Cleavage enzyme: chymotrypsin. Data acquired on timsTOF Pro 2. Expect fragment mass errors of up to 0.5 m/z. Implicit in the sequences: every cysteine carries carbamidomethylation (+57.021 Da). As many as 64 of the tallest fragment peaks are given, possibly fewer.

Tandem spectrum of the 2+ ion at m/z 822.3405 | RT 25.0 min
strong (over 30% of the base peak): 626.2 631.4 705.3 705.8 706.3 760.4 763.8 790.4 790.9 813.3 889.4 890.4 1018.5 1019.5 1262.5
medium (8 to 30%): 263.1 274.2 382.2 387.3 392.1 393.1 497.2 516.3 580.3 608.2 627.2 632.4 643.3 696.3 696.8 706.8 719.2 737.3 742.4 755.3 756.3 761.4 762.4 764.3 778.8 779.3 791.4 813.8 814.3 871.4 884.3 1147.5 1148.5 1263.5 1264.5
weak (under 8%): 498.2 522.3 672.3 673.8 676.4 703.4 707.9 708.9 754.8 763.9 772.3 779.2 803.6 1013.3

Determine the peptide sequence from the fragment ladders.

The 2+ precursor at m/z 822.3405 corresponds to a neutral mass of 1642.666 Da.

y series, read from the C-terminus, beginning at water plus a proton (19.018):
y2 274.2: +255.2 = a gap that may be R + V (this step gives no order)
y3 387.3: +113.1 = L/I
y4 516.3: +129.0 = E
y5 631.4: +115.1 = D
y6 760.4: +129.0 = E
y7 889.4: +129.0 = E
y8 1018.5: +129.1 = E
y9 1147.5: +129.0 = E
y10 1262.5: +115.0 = D
Spacing between the final y ion and MH+: 381.2 = a gap (residues unknown)

b ladder as read from the N-terminus, with a proton (1.007) as the base:
b? 382.2: +381.2 = a gap (residues unknown)
b? 497.2: +115.0 = D
b? 626.2: +129.0 = E
b? 755.3: +129.1 = E
b? 884.3: +129.0 = E
b? 1013.3: +129.0 = E

Together the steps give <381.2>DEEEEDEL<255.2>, with each open stretch written as its mass. L = Leu or Ile.

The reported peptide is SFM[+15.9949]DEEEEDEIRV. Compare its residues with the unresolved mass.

- SFM[+15.9949]: calculated 381.136, observed 381.2
- RV: calculated 255.170, observed 255.2
Whole peptide: calculated 1642.667 Da, measured 1642.666.

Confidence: 99%
Identified fragments:
- y2, 274.2
- b3, 382.2
- y3, 387.3
- b4, 497.2
- b4 M+1, 498.2
- y4, 516.3
- b5-H2O, 608.2
- b5, 626.2
- b5 M+1, 627.2
- y5, 631.4
- y5 M+1, 632.4
- y11-H2O^2+, 696.3
- y11^2+, 705.3
- b6-H2O, 737.3
- y6-H2O, 742.4
- b12-H2O^2+, 754.8
- b6, 755.3
- b6 M+1, 756.3
- y6, 760.4
- y6 M+1, 761.4
- b12^2+, 763.8
- y12^2+, 778.8
- prec-H2O^2+, 813.3
- y7-H2O, 871.4
- b7, 884.3
- y7, 889.4
- y7 M+1, 890.4
- b8, 1013.3
- y8, 1018.5
- y9, 1147.5
- y9 M+1, 1148.5
- y10, 1262.5
- y10 M+1, 1263.5